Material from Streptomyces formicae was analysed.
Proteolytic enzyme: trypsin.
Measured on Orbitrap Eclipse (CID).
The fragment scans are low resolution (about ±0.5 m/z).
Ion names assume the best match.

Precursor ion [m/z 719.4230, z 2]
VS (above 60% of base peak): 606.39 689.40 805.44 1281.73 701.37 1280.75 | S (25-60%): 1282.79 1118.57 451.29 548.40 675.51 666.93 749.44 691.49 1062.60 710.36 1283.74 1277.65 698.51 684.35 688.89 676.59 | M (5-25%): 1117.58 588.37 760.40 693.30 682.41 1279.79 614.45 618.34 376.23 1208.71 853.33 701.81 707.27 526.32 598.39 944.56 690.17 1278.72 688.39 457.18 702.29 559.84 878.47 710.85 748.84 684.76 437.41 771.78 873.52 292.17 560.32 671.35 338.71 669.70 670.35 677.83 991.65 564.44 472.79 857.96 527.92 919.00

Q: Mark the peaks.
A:
749.44,y7
878.47,y8
991.65,y9
1062.60,y10
376.23,b1
560.32,b3
689.40,b4
760.40,b5
873.52,b6
944.56,b7
671.35,b4-H2O
710.36,precursor-H2O²⁺

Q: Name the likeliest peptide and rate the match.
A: (+304.21)-AALEAIAYGVR
P(correct): 0.99

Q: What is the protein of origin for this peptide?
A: Carbohydrate kinase, FGGY (KY5_7963, A0A291QMN3), residues 377 to 387.

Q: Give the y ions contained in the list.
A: y7, y8, y9 and y10.

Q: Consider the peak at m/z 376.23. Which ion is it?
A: The ion b1 accounts for m/z 376.23: the first residue (A), charge 1+.

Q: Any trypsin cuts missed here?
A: No.